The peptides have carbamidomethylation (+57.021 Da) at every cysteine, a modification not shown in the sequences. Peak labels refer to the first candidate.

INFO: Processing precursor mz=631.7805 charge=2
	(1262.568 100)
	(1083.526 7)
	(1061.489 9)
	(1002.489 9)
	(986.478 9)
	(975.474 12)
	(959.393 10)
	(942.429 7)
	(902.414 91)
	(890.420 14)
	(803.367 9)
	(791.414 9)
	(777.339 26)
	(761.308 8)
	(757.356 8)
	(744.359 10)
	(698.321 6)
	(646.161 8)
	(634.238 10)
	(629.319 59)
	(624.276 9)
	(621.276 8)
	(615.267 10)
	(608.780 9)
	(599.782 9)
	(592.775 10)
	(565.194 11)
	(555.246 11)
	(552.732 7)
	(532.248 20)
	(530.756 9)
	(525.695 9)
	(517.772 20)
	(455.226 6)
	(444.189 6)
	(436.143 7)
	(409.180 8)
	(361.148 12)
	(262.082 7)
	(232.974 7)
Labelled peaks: b(2) 262.082 | b(3) 361.148 | b(4)-18 444.189 | parent-64^2 599.782 | y(5) 629.319 | b(6) 634.238 | y(6) 744.359 | y(8) 902.414 | b(9) 959.393
Proposed peptides: {"M[+15.9949]NVTGDPIDER": 0.55}

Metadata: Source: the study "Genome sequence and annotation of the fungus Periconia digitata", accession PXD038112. Species of origin: Periconia digitata. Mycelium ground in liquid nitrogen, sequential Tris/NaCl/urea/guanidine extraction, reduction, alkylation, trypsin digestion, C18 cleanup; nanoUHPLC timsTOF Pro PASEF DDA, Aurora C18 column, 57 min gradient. Cleaved with trypsin. MS used: timsTOF Pro.